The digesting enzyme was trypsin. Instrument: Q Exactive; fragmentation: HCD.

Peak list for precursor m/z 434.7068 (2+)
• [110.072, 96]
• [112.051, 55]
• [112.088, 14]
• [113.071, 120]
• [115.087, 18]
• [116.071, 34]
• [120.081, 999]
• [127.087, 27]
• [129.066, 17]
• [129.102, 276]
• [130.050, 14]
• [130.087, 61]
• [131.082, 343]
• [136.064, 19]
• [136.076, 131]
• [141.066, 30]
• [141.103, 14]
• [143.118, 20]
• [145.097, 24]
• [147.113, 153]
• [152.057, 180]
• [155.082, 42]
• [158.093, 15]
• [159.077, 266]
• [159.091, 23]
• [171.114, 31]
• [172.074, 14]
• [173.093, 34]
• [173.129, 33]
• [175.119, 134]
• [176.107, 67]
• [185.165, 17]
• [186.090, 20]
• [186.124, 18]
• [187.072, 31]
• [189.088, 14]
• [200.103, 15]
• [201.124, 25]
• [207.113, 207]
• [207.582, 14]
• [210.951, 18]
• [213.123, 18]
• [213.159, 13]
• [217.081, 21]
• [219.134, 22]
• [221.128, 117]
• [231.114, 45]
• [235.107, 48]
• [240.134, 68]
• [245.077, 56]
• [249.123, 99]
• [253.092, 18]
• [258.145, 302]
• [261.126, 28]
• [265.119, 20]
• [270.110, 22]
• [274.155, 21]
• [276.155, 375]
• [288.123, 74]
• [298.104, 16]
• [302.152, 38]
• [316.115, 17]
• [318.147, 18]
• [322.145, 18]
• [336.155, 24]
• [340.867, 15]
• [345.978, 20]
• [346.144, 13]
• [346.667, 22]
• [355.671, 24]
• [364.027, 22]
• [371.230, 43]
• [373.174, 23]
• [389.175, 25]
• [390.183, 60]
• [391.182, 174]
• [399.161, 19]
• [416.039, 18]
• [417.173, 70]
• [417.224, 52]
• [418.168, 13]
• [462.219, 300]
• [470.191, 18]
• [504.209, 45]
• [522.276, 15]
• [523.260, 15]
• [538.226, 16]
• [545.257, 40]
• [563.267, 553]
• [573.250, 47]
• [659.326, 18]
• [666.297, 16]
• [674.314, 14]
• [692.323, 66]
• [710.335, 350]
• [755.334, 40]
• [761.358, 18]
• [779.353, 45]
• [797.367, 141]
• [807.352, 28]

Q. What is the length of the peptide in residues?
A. 8 residues long.

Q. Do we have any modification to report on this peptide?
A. Nope.

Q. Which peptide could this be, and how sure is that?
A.
1) ASFTADEK	99%

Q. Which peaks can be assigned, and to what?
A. 120.081: imm(F), 129.102: y1-H2O, 130.087: y1-NH3, 131.082: a2, 141.066: b2-H2O, 145.097: int(TA-CO), 147.113: y1, 155.082: int(TA-H2O), 159.077: b2, 173.093: int(TA), 187.072: int(AD), 207.113: int(SF-CO), 217.081: int(DE-CO), 221.128: int(FT-CO), 231.114: int(FT-H2O), 235.107: int(SF), 245.077: int(DE), 249.123: int(FT), 258.145: y2-H2O, 276.155: y2, 298.104: int(ADE-H2O), 316.115: int(ADE), 318.147: int(SFT-H2O), 336.155: int(SFT), 346.667: y6-H2O^2+, 355.671: y6^2+, 373.174: y3-H2O, 390.183: y7-H2O^2+, 391.182: y3, 462.219: y4, 545.257: y5-H2O, 563.267: y5, 692.323: y6-H2O, 710.335: y6, 779.353: y7-H2O, 797.367: y7

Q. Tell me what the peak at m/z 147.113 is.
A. The peak at m/z 147.113 is the ion y1, which here means the last residue (K), charge 1+.

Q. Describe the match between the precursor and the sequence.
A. Calculated m/z 434.7060 implies an error of +1.9 ppm.